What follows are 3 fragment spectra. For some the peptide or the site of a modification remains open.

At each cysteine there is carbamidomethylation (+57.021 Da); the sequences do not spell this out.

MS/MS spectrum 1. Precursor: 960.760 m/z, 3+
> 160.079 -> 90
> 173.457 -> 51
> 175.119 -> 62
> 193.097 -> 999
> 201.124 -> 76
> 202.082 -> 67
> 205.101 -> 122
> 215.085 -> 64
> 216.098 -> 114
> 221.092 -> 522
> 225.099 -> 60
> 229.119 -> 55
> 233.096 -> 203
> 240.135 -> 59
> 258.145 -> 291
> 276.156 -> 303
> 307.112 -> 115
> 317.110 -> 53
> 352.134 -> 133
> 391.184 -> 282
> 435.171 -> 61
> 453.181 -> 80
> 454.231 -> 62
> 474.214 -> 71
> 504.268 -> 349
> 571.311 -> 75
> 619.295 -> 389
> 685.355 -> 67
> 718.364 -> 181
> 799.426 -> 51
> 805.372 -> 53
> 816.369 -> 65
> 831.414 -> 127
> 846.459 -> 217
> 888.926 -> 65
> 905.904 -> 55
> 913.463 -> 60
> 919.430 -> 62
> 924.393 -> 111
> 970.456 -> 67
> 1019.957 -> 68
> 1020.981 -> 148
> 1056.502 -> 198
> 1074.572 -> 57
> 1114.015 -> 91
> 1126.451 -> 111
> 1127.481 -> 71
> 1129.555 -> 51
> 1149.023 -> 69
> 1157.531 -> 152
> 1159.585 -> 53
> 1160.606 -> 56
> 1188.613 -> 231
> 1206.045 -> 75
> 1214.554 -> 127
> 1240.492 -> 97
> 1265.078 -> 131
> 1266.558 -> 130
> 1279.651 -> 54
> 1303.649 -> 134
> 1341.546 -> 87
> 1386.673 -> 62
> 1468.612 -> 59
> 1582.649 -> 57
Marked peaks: y2 +EK at 276.156 | y3 +D at 391.184 | y4 +I at 504.268 | y5 +D at 619.295 | y6 +V at 718.364 | y7 +K at 846.459 | y9 +ID at 1074.572 | y10 +N at 1188.613 | y11 +N[Deamidated] at 1303.649 | y14^2 +AMR at 831.414 | y15^2 +D at 888.926 | y16^2 +Y at 970.456 | y17^2 +T at 1020.981 | y18^2 +A at 1056.502 | y19^2 +D at 1114.015 | y20^2 +S at 1157.531 | y21^2 +N at 1214.554 | y22^2 +T at 1265.078 | b2 +GY at 221.092 | b3 +M at 352.134 | b4 +T at 453.181 | y2-H2O at 258.145 | y20-NH3^2 at 1149.023 | y21-NH3^2 at 1206.045 | b4-H2O at 435.171 | a2 at 193.097 | internal ID-CO at 201.124 | internal NS at 202.082 | internal MT-CO at 205.101 | internal MT-H2O at 215.085 | internal TN at 216.098 | internal ID at 229.119 | internal MT at 233.096 | internal NSD at 317.110 | internal DAMR at 474.214
Match: GYMTNSDATYDAMRN[Deamidated]NIDKVDIDEK
Confidence: leaning, 80%
Runners-up: GYMTNSDATYDAMRNN[Deamidated]IDKVDIDEK (doubtful, 15%)
Source protein: Lipoprotein (HMPREF0397_0888, D5RCF3)
Organism: Fusobacterium nucleatum

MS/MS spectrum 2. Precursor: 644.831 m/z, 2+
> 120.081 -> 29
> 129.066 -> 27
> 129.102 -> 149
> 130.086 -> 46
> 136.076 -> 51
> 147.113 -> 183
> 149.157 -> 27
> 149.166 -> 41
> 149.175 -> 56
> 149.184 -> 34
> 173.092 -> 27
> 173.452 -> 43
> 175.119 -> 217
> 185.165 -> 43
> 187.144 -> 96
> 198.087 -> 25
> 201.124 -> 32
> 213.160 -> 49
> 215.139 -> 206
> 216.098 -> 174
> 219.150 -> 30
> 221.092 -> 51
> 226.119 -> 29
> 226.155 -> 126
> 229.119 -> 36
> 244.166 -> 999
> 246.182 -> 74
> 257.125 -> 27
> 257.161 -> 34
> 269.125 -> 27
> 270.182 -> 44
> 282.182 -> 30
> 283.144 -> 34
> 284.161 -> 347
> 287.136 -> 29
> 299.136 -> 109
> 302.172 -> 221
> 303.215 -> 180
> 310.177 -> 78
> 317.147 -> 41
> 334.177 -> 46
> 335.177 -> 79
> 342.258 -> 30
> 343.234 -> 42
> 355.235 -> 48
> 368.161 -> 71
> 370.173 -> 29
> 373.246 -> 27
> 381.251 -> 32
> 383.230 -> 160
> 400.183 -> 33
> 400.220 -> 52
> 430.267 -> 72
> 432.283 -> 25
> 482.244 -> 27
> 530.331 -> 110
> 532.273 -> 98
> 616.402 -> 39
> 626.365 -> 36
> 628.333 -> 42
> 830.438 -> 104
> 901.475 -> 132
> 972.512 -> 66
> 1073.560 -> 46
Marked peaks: y1 +K at 147.113 | y2 +V at 246.182 | y5 +GND at 532.273 | y8 +GQI at 830.438 | y9 +A at 901.475 | y10 +A at 972.512 | y11 +T at 1073.560 | b2 +TN at 216.098 | b3 +T at 317.147 | y1-H2O at 129.102 | y1-NH3 at 130.086 | y6-NH3 at 628.333 | b2-H2O at 198.087 | b3-H2O at 299.136 | b4-H2O at 370.173 | internal AGQ at 257.125 | internal NTA-H2O at 269.125 | internal NTA at 287.136 | internal IGND at 400.183
Match: TNTAAGQIGNDVK
Confidence: confident, 99%
Calculated monoisotopic mass: 1287.6419 Da
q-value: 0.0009
Source protein: Lipoprotein (HMPREF0397_0888, D5RCF3)
Organism: Fusobacterium nucleatum

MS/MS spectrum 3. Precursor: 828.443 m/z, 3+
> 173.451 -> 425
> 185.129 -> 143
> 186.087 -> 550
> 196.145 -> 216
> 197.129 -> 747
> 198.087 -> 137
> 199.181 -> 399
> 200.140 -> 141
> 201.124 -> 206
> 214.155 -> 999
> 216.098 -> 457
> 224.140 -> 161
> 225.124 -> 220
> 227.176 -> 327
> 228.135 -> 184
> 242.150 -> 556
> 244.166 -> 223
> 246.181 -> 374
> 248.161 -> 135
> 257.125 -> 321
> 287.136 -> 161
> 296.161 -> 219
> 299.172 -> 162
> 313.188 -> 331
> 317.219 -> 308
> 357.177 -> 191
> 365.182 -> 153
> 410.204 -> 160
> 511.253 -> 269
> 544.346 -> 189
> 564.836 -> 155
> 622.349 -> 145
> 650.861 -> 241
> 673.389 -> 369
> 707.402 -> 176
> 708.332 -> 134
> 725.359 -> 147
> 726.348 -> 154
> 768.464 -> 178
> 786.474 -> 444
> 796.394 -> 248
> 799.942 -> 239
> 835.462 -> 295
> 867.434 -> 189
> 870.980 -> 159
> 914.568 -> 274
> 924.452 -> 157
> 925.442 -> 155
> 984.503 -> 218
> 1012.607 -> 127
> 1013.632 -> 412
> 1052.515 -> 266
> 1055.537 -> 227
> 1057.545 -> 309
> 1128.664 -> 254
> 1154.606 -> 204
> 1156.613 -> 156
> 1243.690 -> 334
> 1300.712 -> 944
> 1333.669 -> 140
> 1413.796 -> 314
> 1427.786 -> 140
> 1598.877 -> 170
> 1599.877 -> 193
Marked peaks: y2 +VK at 246.181 | y3 +A at 317.219 | y5 +NI at 544.346 | y6 +E at 673.389 | y7 +I at 786.474 | y8 +K at 914.568 | y9 +V at 1013.632 | y10 +D at 1128.664 | y10^2 at 564.836 | y11 +N[Deamidated] at 1243.690 | y11^2 at 622.349 | y12 +G at 1300.712 | y12^2 at 650.861 | y13 +I at 1413.796 | y13^2 at 707.402 | y15 +GQ at 1598.877 | y15^2 at 799.942 | y16^2 +A at 835.462 | y17^2 +A at 870.980 | b2 +QL at 242.150 | b3 +A at 313.188 | y7-H2O at 768.464 | b2-H2O at 224.140 | b2-NH3 at 225.124 | b3-NH3 at 296.161 | b4-NH3 at 410.204 | b5-NH3 at 511.253 | b7-H2O at 725.359 | b7-NH3 at 726.348 | b8-H2O at 796.394 | b9-H2O at 867.434 | b10-H2O at 924.452 | b10-NH3 at 925.442 | b11-H2O at 1052.515 | a2 at 214.155 | internal LA at 185.129 | internal AN at 186.087 | internal NT-H2O at 198.087 | internal NI-CO at 200.140 | internal NT at 216.098 | internal NI at 228.135 | internal AGQ at 257.125 | internal ANT at 287.136 | internal LAN at 299.172 | internal IEN at 357.177 | y15 iso1 at 1599.877
Match: QLANTNTAAGQIGN[Deamidated]DVKIENIAVK
Confidence: confident, 99%
Calculated monoisotopic mass: 2482.3027 Da
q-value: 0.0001
Source protein: Lipoprotein (HMPREF0397_0888, D5RCF3)
Organism: Fusobacterium nucleatum

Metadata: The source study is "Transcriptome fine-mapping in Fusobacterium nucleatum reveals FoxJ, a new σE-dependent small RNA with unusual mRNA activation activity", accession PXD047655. The sample under study is from Fusobacterium nucleatum subsp. nucleatum ATCC 23726. The proteins had been digested by trypsin. The fragmentation method was HCD, and the measurements were made on Orbitrap Fusion.